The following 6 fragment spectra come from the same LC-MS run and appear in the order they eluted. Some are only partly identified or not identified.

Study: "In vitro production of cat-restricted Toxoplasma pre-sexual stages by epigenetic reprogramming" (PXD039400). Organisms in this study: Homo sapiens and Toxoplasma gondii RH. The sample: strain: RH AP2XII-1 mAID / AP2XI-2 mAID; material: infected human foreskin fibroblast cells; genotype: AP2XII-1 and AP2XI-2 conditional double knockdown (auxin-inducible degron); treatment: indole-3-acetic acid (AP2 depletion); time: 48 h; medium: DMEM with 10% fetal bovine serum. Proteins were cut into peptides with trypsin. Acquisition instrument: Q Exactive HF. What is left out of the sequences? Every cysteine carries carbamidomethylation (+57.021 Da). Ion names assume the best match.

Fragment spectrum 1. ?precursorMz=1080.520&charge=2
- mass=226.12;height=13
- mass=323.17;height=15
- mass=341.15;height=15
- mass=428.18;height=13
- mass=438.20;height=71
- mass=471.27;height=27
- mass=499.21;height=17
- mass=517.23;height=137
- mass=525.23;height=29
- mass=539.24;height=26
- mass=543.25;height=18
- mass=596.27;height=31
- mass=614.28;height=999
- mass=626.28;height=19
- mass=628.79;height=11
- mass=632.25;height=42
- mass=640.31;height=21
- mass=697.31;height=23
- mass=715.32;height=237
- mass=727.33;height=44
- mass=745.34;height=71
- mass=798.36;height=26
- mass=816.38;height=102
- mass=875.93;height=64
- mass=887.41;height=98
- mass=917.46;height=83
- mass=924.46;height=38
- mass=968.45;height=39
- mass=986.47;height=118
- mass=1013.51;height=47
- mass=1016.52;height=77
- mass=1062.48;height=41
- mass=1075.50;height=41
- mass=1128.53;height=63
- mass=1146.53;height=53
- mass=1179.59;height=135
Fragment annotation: 517.23 y5; 614.28 y6; 715.32 y7; 1146.53 b13; 499.21 y5-H2O; 596.27 y6-H2O; 226.12 PQ internal; 323.17 PPQ internal; 341.15 PQD internal; 428.18 PQDS internal; 438.20 PPQD internal; 525.23 PPQDS internal
Potential peptides: {"TSAPSGSSSELAAVTVTPPQDSA": "tentative"}

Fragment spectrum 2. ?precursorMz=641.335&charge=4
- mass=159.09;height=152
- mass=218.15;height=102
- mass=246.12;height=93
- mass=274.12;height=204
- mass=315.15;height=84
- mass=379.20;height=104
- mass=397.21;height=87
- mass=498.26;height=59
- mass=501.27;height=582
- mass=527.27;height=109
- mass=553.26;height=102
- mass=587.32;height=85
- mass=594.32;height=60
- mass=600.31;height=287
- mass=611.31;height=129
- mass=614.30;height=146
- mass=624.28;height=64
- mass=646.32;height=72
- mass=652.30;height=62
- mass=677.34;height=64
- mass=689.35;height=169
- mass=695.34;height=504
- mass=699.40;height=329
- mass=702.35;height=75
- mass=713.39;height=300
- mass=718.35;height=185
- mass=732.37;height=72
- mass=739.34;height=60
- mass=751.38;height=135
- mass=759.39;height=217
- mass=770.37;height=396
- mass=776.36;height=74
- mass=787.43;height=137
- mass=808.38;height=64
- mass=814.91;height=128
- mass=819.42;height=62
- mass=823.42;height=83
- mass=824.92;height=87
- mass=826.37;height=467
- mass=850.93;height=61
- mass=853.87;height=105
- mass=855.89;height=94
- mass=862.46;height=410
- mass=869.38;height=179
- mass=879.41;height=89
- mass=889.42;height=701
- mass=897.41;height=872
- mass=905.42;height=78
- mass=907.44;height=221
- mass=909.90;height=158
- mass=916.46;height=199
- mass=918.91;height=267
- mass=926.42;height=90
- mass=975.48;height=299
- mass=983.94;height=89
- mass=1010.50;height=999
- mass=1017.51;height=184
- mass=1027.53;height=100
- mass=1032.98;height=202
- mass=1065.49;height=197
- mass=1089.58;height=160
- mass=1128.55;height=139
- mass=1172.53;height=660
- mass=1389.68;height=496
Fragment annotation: 218.15 y2; 501.27 y5; 770.37 y8; 907.44 y9; 1065.49 y11; 1389.68 y14; 695.34 y14++; 759.39 y15++; 823.42 y16++; 916.46 y17++; 611.31 y17+++; 587.32 b10++; 889.42 y9-H2O; 814.91 y16-NH3++; 397.21 b4-NH3; 600.31 b6-H2O; 713.39 b7-H2O; 1027.53 b9-H2O; 159.09 immonium W
Potential peptides: {"QALTFGIWQKPNIGTHGPDPADAK": "good"}
Monoisotopic mass: 2561.3027 Da
Source protein: Putative transmembrane protein (BN1205_031615, A0A125YPD1)
Order not fixed by the main ion series: Q1-I7, P11-I13, G14-T15, G17-D19, P20-D22, A23-K24

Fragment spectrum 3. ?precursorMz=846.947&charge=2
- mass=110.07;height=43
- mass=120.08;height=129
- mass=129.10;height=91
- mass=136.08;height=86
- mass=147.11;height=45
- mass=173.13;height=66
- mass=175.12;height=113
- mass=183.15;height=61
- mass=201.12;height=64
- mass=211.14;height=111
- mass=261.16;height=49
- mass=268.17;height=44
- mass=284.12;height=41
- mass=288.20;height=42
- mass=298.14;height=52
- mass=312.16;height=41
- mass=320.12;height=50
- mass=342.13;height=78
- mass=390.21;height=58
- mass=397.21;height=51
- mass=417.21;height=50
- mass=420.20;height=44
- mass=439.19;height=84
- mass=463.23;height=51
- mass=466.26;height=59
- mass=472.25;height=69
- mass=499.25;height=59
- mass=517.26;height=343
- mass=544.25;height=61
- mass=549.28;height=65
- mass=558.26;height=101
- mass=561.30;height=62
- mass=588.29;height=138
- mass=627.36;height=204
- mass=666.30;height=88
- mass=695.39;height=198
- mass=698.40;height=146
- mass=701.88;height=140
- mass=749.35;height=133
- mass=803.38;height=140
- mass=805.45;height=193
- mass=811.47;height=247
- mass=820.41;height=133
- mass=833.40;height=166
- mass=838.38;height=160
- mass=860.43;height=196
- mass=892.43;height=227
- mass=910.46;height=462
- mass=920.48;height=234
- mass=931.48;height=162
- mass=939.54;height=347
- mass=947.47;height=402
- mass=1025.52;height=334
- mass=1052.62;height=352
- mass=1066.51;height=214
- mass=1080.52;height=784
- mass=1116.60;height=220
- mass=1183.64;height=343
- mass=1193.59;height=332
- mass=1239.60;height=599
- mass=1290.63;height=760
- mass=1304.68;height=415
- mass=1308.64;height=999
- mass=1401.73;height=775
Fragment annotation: nothing assigned
Potential peptides: no confident match

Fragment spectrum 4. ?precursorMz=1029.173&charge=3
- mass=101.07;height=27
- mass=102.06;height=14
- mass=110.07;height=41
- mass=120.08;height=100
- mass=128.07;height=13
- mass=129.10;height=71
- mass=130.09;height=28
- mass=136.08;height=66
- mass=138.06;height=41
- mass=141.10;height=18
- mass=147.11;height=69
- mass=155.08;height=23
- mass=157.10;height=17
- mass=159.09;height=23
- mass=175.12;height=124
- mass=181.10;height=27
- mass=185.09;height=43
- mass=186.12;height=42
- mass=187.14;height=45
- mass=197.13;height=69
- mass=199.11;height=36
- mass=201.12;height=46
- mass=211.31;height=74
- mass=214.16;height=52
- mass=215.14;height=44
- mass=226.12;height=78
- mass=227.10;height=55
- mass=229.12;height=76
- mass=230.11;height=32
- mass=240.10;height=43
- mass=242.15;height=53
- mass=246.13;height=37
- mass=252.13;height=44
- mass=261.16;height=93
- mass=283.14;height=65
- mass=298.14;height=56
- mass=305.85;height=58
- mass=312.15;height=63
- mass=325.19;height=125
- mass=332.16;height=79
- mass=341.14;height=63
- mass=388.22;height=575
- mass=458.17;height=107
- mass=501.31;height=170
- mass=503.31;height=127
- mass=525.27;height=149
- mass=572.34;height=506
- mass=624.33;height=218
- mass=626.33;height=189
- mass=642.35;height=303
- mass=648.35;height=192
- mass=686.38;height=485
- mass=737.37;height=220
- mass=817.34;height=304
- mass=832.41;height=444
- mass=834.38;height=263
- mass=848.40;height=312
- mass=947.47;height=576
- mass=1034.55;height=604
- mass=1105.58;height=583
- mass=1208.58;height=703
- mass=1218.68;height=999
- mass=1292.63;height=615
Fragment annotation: 147.11 y1; 388.22 y4; 501.31 y5; 1034.55 y10; 1105.58 y11; 1218.68 y12; 642.35 b6; 129.10 y1-H2O; 130.09 y1-NH3; 186.12 y2-H2O; 242.15 y5-H2O++; 155.08 b2-H2O; 283.14 b3-H2O; 525.27 b5-H2O; 624.33 b6-H2O; 230.11 ASA internal; 101.07 immonium Q; 102.06 immonium E; 120.08 immonium F; 136.08 immonium Y
Potential peptides: {"TAQELVGYDGNDTTSESVIASAEVFLPSGK": "tentative"}

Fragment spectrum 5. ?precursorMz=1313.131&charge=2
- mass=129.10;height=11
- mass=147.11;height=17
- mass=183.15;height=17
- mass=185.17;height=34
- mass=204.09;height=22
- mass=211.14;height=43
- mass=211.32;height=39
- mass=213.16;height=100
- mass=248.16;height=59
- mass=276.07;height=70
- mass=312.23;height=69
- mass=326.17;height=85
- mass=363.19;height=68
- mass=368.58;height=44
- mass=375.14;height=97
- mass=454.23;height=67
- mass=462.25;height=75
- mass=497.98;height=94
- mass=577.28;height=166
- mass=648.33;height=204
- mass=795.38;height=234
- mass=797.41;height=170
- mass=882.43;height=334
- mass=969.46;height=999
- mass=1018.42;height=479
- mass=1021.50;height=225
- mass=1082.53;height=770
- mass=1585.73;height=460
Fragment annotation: 147.11 y1; 248.16 y2; 363.19 y3; 462.25 y4; 577.28 y5; 648.33 y6; 795.38 y7; 882.43 y8; 969.46 y9; 1082.53 y10; 1585.73 y15; 213.16 b2; 312.23 b3; 129.10 y1-H2O; 185.17 a2; 211.14 PI internal; 276.07 CD internal; 326.17 DPI internal; 375.14 VCD internal; 454.23 PIDQ internal
Potential peptides: {"VLVCDPIDQAGM[Oxidation]DILSSFADVDTK": "firm"}
Monoisotopic mass: 2624.2350 Da
Source protein: D-3-phosphoglycerate dehydrogenase (BN1205_091750, B9PNE7)
Order not fixed by the main ion series: V1-L2, C4-Q9, A10-I14

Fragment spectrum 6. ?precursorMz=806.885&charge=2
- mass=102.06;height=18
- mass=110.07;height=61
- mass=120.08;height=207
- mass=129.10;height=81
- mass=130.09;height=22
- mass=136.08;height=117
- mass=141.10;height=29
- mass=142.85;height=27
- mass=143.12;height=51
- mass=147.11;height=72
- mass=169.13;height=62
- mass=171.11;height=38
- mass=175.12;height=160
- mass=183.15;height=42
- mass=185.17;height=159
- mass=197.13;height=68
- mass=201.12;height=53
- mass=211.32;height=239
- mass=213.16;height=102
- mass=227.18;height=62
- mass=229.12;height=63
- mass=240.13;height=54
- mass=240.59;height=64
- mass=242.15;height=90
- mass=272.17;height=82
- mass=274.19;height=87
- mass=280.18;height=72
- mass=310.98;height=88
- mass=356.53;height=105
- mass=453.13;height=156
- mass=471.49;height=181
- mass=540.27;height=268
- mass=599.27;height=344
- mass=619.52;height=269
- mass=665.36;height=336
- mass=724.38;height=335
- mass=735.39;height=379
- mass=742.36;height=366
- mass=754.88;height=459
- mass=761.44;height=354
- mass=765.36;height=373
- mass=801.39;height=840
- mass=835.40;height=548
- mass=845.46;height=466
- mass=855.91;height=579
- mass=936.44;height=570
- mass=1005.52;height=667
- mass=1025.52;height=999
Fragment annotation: nothing assigned
Potential peptides: no confident match